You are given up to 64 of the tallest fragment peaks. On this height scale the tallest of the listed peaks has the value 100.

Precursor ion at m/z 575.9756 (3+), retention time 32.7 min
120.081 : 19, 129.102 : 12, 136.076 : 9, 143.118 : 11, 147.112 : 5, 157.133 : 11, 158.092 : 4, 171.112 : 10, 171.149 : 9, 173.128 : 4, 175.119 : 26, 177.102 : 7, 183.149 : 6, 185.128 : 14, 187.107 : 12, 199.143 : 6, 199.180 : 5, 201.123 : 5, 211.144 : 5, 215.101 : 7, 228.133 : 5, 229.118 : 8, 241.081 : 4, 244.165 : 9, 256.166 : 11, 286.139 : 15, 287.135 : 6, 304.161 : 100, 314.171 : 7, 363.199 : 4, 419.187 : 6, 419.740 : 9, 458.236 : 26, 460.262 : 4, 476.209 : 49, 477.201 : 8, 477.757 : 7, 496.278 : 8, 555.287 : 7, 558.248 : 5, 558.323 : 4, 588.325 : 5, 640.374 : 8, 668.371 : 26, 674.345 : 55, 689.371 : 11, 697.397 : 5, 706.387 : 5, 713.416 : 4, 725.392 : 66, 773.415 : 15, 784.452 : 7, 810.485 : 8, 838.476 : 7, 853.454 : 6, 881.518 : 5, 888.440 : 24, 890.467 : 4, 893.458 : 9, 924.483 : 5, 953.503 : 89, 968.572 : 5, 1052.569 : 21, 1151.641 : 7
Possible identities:
* TRAEPLGIDVVVGDER (confidence 99%)
Mods: none | Calculated monoisotopic mass: 1724.9057 Da | Precursor error: -0.4 ppm | Matched intensity: 77% | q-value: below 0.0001 | Measured neutral mass: 1724.905 Da | Residues whose order the peaks leave open: T1-E4
Peak labels: 175.119 y(1) +R, 304.161 y(2) +E, 419.187 y(3) +D, 476.209 y(4) +G, 674.345 y(6) +VV, 773.415 y(7) +V, 888.440 y(8) +D, 458.236 b(4), 555.287 b(5) +P, 668.371 b(6) +L, 725.392 b(7) +G, 363.199 b(7)^2, 838.476 b(8) +I, 419.740 b(8)^2, 953.503 b(9) +D, 1052.569 b(10) +V, 1151.641 b(11) +V, 158.092 y(1)-NH3, 287.135 y(2)-NH3, 558.248 y(5)-NH3, 640.374 a(6), 697.397 a(7), 810.485 a(8), 143.118 int. LG-CO, 171.112 int. LG, 171.149 int. VV-CO, 183.149 int. PL-CO, 187.107 int. DV-CO, 199.143 int. VV, 201.123 int. ID-CO, 211.144 int. PL, 215.101 int. DV, 229.118 int. ID, 286.139 int. GID, 314.171 int. DVV, 496.278 int. PLGID
Further peaks fit a co-eluting peptide: IAALAVEAGIPK/2 at m/z 576.85, with 147.112 y(1), 185.128 b(2), 244.165 y(2), 256.166 b(3), 713.416 y(7), 784.452 y(8), 968.572 y(10)

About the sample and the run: Proteolysis was carried out with trypsin. Note that the instrument was Q Exactive.